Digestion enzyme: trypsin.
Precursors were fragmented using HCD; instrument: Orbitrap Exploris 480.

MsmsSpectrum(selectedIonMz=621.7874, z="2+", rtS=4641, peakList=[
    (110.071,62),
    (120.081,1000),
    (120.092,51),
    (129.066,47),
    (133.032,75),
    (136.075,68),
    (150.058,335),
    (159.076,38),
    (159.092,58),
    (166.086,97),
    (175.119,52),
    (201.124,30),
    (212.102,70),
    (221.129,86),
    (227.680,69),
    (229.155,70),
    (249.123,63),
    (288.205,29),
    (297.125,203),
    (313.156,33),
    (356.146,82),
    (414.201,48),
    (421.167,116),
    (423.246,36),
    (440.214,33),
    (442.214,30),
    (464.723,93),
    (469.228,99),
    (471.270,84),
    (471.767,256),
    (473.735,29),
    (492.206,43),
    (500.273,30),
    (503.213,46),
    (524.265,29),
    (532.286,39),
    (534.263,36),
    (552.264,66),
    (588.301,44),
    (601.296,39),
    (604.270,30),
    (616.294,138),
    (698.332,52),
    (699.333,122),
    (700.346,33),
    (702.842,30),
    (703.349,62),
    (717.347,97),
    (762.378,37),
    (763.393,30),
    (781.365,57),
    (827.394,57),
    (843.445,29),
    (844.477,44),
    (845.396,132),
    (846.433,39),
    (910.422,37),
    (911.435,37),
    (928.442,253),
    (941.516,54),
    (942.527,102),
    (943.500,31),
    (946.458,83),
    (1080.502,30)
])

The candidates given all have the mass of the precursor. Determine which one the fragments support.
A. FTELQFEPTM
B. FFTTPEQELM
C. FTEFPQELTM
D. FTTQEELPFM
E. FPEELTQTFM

Answer: E, FPEELTQTFM. Matched b and y fragment ions: 2 for A, 1 for B, 2 for C, 4 for D and 7 for E.

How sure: secure
Explained peaks: 120.081 -> F immonium | 150.058 -> y1 | 221.129 -> int. TF-CO | 249.123 -> int. TF | 297.125 -> y2 | 356.146 -> int. PEE | 469.228 -> int. PEEL | 503.213 -> b4 | 588.301 -> a5 | 616.294 -> b5 | 698.332 -> int. PEELTQ | 699.333 -> b6-H2O | 717.347 -> b6 | 827.394 -> b7-H2O | 845.396 -> b7 | 928.442 -> b8-H2O | 946.458 -> b8